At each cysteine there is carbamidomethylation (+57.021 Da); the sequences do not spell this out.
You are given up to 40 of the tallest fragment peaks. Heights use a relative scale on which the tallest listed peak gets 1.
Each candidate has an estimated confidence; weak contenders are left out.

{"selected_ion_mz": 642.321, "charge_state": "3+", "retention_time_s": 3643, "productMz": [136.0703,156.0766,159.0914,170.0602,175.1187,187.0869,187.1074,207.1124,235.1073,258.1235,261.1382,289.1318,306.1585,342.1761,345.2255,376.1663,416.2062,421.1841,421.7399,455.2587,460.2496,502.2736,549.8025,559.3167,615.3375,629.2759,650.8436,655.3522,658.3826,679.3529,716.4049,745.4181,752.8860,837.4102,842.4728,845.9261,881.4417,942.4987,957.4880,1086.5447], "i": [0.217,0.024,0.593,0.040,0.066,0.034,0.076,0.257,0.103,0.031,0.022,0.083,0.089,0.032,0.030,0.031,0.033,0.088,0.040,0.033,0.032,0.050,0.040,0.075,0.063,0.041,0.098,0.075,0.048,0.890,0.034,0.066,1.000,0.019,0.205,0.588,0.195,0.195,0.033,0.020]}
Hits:
1) YAWFGAMRPETIGNVGR (almost certain)
Monoisotopic mass: 1923.9414 Da
Bonds covered: 10 of 16
From protein: Asl1-like glycosyl hydrolase catalytic domain-containing protein (SMACR_07148, A0A8S8ZF83)
Location: 222-238
Precursor neutral mass: 1923.941 Da
Stretches of unproven order: A6-M7, P9-E10, T11-I12, G13-G16
Peak labels: 159.09 [W immonium]; 175.12 [y1]; 207.11 [a2]; 235.11 [b2]; 258.12 [int(AW)]; 416.21 [int(GAMR)]; 421.18 [b3]; 502.27 [y5]; 549.80 [y10^2]; 650.84 [y12^2]; 679.35 [y13^2]; 716.40 [y7]; 752.89 [y14^2]; 837.41 [y15-17^2]; 845.93 [y15^2]; 881.44 [y16^2]; 942.50 [y9]
Probably mixed in: QVNIPSTVEDPSVVDVAR, 3+, precursor 642.34. Ions: 342.18 [b3]; 345.23 [y3]; 455.26 [b4]; 460.25 [y4]; 559.32 [y5]; 658.38 [y6]; 745.42 [y7]; 842.47 [y8]; 1086.54 [y10]

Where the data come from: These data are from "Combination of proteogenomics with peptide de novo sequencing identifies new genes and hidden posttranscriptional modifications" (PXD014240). The origin of the sample is Sordaria macrospora. Experimental condition: strain: R19027 (wild type); genotype: wild type; genome: PRJNA391581; material: mycelium; time: 7 days; medium: BMM liquid medium; method: trypsin digestion, pH 8. The digest was prepared with trypsin.